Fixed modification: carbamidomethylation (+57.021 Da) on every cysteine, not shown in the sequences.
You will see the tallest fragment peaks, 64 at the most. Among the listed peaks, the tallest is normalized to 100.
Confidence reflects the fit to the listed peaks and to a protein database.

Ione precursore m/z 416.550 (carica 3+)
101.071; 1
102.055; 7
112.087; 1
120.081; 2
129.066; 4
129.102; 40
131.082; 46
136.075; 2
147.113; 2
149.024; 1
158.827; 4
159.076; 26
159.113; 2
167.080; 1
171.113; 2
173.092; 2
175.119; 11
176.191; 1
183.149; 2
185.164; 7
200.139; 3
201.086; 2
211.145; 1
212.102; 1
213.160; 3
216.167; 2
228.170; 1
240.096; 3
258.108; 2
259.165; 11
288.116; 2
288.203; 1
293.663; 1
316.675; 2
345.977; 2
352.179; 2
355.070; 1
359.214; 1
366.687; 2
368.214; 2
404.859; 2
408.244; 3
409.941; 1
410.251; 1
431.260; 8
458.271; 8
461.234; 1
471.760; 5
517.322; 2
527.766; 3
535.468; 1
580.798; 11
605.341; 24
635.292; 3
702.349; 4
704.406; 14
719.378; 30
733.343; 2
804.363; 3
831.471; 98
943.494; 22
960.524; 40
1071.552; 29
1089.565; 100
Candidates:
#1 SAEQISDSVRR (99%)
Elemental formula: C49H86N18O20 | Calculated mass: 1246.6266 Da | Backbone bonds with an ion: 7 of 10 | Protein: Protein SCO2 homolog, mitochondrial (SCO2, O43819) | Species: Homo sapiens | Neutral mass: 1246.628 Da
Explained peaks: {"101.071": "imm(Q)", "102.055": "imm(E)", "112.087": "imm(R-NH3)", "131.082": "a2", "159.076": "b2", "173.092": "int AE-CO", "175.119": "y1", "201.086": "int AE", "240.096": "int EQ-H2O", "258.108": "int EQ", "259.165": "y4++", "288.116": "b3", "316.675": "y5++", "471.760": "y8-H2O++", "517.322": "y4", "580.798": "y10++", "702.349": "y6-NH3", "719.378": "y6", "943.494": "y8-NH3", "960.524": "y8", "1071.552": "y9-H2O", "1089.565": "y9"}

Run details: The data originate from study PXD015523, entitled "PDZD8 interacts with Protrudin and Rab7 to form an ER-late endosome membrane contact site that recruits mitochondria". Source species: Homo sapiens. Sample details: strain: HCT116; material: cells; treatment: DSP crosslinking; extract: immunoprecipitation, on-bead tryptic digest. enzyme=trypsin. Instrument | Q Exactive Plus. Where isotope peaks gave a fragment's charge, it was converted to its singly charged m/z.